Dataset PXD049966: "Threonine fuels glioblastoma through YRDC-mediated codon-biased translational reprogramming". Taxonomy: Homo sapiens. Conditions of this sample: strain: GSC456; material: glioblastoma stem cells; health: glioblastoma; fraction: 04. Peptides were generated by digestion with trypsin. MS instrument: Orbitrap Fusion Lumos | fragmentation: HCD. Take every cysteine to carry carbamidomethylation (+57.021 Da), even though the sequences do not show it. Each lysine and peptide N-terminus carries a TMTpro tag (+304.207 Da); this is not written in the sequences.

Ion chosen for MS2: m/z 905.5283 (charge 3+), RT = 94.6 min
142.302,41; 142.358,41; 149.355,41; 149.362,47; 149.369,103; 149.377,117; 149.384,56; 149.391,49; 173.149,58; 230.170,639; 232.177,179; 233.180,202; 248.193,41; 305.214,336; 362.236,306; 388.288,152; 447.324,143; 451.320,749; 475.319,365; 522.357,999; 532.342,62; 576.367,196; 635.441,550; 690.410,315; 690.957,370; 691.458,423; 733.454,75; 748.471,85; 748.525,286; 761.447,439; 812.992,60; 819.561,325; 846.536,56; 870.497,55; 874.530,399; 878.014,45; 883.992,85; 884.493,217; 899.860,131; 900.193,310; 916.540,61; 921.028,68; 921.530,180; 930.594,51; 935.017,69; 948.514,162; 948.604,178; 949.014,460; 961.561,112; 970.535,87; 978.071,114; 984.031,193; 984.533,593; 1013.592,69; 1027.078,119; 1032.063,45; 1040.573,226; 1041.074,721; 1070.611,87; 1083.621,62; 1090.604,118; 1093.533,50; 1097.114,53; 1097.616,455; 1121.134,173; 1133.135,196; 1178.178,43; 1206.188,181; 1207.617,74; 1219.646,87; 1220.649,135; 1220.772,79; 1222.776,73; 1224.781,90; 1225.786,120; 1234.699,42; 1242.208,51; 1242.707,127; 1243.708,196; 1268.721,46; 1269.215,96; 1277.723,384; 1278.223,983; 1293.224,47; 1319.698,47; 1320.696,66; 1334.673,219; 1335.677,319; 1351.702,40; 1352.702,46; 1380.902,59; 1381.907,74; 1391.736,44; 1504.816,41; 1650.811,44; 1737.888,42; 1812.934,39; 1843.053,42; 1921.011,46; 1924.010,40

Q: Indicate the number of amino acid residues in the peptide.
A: Residue count: 17.

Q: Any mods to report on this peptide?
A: No, there is none to report.

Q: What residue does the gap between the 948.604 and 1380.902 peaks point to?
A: The gap amounts to 432.298; the matching residue is lysine (K) with a TMTpro tag at residue mass 432.302.

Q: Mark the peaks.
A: 451.320 y(1); 522.357 y(2); 635.441 y(3); 748.525 y(4); 819.561 y(5); 948.604 y(6); 1380.902 y(7); 690.957 y(7)(2+); 748.471 y(8)(2+); 812.992 y(9)(2+); 921.028 y(11)(2+); 362.236 b(1); 475.319 b(2); 576.367 b(3); 690.410 b(4); 761.447 b(5); 874.530 b(6); 961.561 b(7); 1090.604 b(8); 1219.646 b(9); 1334.673 b(10); 883.992 b(11)(2+); 948.514 b(12)(2+); 984.031 b(13)(2+); 1040.573 b(14)(2+); 1097.114 b(15)(2+); 930.594 y(6)-18; 1032.063 b(14)-17(2+); 447.324 a(2); 733.454 a(5); 846.536 a(6); 899.860 parent-17(3+); 305.214 tag ion; 691.458 y(7)(2+) 13C; 900.193 parent-17(3+) 13C; 1335.677 b(10) 13C; 1381.907 y(7) 13C

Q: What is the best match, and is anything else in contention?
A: GITNALSEEDKEALIAK
Estimated confidence: very strong
Not ruled out: none close